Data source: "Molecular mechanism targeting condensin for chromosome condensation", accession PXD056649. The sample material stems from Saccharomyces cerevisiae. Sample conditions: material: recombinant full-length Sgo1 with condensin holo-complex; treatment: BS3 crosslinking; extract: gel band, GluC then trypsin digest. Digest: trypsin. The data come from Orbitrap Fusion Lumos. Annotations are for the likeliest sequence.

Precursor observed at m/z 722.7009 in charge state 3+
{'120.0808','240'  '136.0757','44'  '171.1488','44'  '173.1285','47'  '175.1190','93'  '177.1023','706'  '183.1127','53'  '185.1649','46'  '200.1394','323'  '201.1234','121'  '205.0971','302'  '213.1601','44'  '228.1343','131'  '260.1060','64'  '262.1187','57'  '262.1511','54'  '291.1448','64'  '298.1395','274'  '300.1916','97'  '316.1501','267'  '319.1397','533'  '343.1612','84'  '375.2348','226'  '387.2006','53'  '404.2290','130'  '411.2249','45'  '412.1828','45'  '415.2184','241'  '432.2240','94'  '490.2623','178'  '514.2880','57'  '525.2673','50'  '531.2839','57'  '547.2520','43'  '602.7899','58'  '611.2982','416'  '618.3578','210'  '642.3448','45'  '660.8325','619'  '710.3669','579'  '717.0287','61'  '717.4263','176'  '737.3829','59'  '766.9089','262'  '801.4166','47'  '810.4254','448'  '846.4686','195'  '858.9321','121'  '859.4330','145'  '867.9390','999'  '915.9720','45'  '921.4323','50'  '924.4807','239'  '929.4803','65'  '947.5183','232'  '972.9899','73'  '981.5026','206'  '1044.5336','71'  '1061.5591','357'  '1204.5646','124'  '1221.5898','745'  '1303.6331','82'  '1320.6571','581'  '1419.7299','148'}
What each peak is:
175.12  y1
262.15  y2
375.23  y3
490.26  y4
618.36  y5
717.43  y6
846.47  y7
947.52  y8
1061.56  y9
531.28  y9²⁺
1221.59  y10
611.30  y10²⁺
1320.66  y11
660.83  y11²⁺
1419.73  y12
710.37  y12²⁺
766.91  y13²⁺
810.43  y14²⁺
867.94  y15²⁺
924.48  y16²⁺
981.50  y17²⁺
205.10  b2
319.14  b3
432.22  b4
547.25  b5
1044.53  y9-NH3
1204.56  y10-NH3
602.79  y10-NH3²⁺
1303.63  y11-NH3
801.42  y14-H2O²⁺
858.93  y15-H2O²⁺
859.43  y15-NH3²⁺
915.97  y16-NH3²⁺
972.99  y17-NH3²⁺
177.10  a2
291.14  a3
404.23  a4
717.03  p-NH3³⁺
173.13  int SL-CO
183.11  int SL-H2O
185.16  int LV-CO
200.14  int NI-CO
201.12  int SL
213.16  int LV
228.13  int NI
260.11  int VC(cam)
262.12  int FN
298.14  int IDS-H2O
300.19  int SLV
316.15  int IDS
343.16  int NID
415.22  int DSLV
120.08  F immonium
Peptide call: GFNIDSLVVC(cam)NTEVKDLSR
ID confidence: 99%
Also possible: -
Theoretical neutral mass: 2165.0787 Da; Precursor mass error: +1.0 ppm; Intensity explained: 96%; Bond coverage: 17 of 18